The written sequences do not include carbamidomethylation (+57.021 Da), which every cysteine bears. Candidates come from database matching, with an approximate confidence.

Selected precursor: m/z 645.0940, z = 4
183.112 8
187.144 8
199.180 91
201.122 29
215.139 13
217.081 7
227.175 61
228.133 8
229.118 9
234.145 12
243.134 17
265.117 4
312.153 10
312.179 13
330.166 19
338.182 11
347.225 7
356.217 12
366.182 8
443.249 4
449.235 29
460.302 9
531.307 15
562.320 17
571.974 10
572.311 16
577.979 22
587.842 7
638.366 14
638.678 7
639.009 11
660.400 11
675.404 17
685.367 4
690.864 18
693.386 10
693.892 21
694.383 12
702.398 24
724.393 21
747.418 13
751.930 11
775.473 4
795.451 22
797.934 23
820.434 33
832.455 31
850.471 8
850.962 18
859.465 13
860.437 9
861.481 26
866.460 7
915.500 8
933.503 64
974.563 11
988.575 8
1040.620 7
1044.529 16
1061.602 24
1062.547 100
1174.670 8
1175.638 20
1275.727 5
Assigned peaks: 312.179 is y2+ +HR | 449.235 is y3+ +H | 562.320 is y4+ +I | 675.404 is y5+ +L | 861.481 is y6+ +W | 974.563 is y7+ +L | 1061.602 is y8+ +S | 531.307 is y8++ | 1174.670 is y9+ +L | 587.842 is y9++ | 1275.727 is y10+ +T | 638.366 is y10++ | 702.398 is y11++ +Q | 751.930 is y12++ +V | 795.451 is y13++ +S | 859.465 is y14++ +Q | 201.122 is b2+ +LS | 330.166 is b3+ +E | 443.249 is b4+ +L | 693.386 is y11-H2O++ | 693.892 is y11-NH3++ | 850.471 is y14-H2O++ | 850.962 is y14-NH3++ | 183.112 is b2-H2O+ | 312.153 is b3-H2O+
Top candidate: LSELSNSQQSVQTLSLWLIHHR via the M+1 peak 0.85
Modifications: none
Chemical formula: C113H182N34O35
Neutral mass: 2576.347 Da (M+1 peak)
Order taken from the database: L1-S2, S5-Q8, H21-R22

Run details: Sample origin: Homo sapiens. Recorded for this sample: material: colon mucosal biopsy (sigmoid colon); clinical group: healthy; treatment: RNAlater; time: 0 min before stabilization; method: label-free nanoLC-MS/MS, Q Exactive Plus, positive HCD. The protease used was trypsin. Fragmented by HCD.